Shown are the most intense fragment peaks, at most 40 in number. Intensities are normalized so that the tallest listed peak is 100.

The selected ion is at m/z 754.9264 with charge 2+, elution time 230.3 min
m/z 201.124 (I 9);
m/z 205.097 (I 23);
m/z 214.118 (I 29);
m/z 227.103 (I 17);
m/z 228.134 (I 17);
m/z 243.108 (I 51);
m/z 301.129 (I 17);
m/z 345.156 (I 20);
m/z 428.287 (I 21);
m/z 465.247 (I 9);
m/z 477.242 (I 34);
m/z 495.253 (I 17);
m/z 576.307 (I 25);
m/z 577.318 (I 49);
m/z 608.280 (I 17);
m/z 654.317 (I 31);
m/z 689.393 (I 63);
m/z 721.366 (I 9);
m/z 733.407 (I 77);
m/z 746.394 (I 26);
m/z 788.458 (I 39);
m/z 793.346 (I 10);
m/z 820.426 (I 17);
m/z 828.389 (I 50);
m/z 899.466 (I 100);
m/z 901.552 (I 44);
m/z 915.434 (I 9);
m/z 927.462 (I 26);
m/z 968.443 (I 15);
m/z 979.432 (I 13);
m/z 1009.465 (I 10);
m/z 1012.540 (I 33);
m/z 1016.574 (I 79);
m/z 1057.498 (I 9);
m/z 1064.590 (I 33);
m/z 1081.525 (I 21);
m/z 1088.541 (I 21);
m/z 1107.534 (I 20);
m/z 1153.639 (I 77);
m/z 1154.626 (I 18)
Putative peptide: (carb)-AKIHDIVLVGGSTR
Confidence: almost certain
Could also be: none found
Modified residues: carbamylation on the N-terminus; Error: -5.8 ppm; Intensity explained: 37%; Cleavages seen: 7 of 13
Assignments:
- y10, 1016.574
- y11, 1153.639
- y7, 689.393
- y11(2+), 577.318
- y9, 901.552
- y8, 788.458
- y5, 477.242
- int. VGG, 214.118
- y6, 576.307
- int. HDIV, 465.247

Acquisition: Sample from Homo sapiens. Sample conditions: material: cell lysate tryptic digest; method: 1D RP UHPLC-MS/MS, 600 min gradient. Digest: trypsin. Ion dissociation was performed by HCD.